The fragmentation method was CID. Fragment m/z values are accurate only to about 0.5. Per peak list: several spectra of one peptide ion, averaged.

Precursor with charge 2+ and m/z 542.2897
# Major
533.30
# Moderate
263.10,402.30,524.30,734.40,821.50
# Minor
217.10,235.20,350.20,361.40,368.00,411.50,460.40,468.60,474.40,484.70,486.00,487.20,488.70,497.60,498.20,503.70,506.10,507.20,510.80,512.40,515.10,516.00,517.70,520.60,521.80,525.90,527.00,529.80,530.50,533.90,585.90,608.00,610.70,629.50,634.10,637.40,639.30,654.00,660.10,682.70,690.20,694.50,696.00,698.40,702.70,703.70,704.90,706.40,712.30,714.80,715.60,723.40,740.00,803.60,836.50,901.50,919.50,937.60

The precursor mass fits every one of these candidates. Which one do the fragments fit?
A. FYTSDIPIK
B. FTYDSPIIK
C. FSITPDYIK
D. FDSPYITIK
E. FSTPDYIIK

Option D.

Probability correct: 0.99
Assigned peaks: {"p-H2O^2+": 533.30, "y7-H2O^2+": 402.30, "y7": 821.50, "y6": 734.40, "b2": 263.10, "y7-H2O": 803.60, "y3": 361.40, "y7^2+": 411.50, "b3": 350.20, "y4": 474.40, "y5": 637.40}